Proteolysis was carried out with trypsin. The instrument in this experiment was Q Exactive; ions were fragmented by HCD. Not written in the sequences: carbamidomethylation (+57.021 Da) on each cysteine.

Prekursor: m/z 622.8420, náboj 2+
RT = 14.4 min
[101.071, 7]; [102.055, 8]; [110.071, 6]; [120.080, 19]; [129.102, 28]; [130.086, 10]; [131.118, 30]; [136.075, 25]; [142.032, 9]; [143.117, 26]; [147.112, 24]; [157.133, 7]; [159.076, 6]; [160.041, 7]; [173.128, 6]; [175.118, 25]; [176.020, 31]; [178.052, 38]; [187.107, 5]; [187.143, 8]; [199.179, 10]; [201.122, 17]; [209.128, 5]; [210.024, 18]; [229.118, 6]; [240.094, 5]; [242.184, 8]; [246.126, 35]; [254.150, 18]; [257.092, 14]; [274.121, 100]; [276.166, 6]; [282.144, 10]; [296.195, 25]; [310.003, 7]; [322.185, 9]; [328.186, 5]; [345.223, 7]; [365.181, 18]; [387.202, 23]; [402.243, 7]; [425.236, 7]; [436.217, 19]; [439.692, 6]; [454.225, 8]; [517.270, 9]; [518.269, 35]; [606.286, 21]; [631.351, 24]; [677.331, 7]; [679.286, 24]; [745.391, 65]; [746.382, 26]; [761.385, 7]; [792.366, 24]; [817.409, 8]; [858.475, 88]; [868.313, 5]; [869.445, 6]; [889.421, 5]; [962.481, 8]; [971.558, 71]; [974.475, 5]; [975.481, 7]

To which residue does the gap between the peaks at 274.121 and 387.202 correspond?
It works out to 113.081, which fits leucine or isoleucine (L/I) (residue mass 113.084).

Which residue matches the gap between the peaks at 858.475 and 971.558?
The gap comes to 113.083. The residue that fits is leucine or isoleucine (L/I), residue mass 113.084.

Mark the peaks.
175.118: y1
276.166: y2
518.269: y4
631.351: y5
745.391: y6
858.475: y7
971.558: y8
274.121: b2
387.202: b3
246.126: a2
101.071: imm. Q

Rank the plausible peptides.
LCILNLNQTR
Posterior probability: 99%
Not ruled out: none found

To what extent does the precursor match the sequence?
With a calculated m/z of 622.8426, the error comes to -1.0 ppm.

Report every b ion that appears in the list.
b2 and b3.